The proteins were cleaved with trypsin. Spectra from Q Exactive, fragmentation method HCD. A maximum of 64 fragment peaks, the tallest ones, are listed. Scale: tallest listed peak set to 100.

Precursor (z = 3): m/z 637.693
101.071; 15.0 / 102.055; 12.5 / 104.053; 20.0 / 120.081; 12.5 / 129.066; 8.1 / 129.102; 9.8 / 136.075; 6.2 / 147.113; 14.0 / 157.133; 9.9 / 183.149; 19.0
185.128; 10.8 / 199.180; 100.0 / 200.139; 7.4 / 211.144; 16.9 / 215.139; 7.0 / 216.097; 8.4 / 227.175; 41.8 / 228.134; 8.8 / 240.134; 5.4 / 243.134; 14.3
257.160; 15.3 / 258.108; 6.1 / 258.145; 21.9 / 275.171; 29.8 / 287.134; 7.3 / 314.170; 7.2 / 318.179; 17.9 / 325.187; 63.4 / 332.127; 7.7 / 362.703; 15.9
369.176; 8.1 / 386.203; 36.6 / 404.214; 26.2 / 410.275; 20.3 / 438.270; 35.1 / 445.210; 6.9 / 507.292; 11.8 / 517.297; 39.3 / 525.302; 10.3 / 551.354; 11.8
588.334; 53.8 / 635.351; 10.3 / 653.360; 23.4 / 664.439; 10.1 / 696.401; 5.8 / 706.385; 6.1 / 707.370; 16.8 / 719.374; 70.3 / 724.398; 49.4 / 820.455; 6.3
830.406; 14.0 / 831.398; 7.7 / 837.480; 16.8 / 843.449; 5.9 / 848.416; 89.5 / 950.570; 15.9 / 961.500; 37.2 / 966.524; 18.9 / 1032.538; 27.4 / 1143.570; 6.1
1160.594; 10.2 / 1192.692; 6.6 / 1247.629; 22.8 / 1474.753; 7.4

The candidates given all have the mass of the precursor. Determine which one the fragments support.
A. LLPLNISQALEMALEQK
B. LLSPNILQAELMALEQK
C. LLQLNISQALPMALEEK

Answer: A, LLPLNISQALEMALEQK. The counts of b and y ions that match are 17 for A, 13 for B and 2 for C.

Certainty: secure, 99%
Fragment annotation:
  147.113 y1 +K
  275.171 y2 +Q
  404.214 y3 +E
  517.297 y4 +L
  588.334 y5 +A
  719.374 y6 +M
  848.416 y7 +E
  961.500 y8 +L
  1032.538 y9 +A
  1160.594 y10 +Q
  1247.629 y11 +S
  1474.753 y13 +NI
  227.175 b2 +LL
  551.354 b5 +PLN
  664.439 b6 +I
  950.570 b9 +SQA
  1192.692 b11 +LE
  129.102 y1-H2O
  257.160 y2-H2O
  258.145 y2-NH3
  386.203 y3-H2O
  830.406 y7-H2O
  831.398 y7-NH3
  1143.570 y10-NH3
  199.180 a2
  157.133 internal-AL-CO
  183.149 internal-LP-CO
  185.128 internal-AL
  200.139 internal-LN-CO
  211.144 internal-LP
  215.139 internal-LE-CO
  216.097 internal-SQ
  228.134 internal-LN
  243.134 internal-LE
  258.108 internal-EQ
  287.134 internal-SQA
  314.170 internal-ALE
  325.187 internal-PLN
  332.127 internal-EMA
  438.270 internal-LPLN
  445.210 internal-ALEM
  525.302 internal-PLNIS
  653.360 internal-PLNISQ
  101.071 Imm-Q
  102.055 Imm-E
  104.053 Imm-M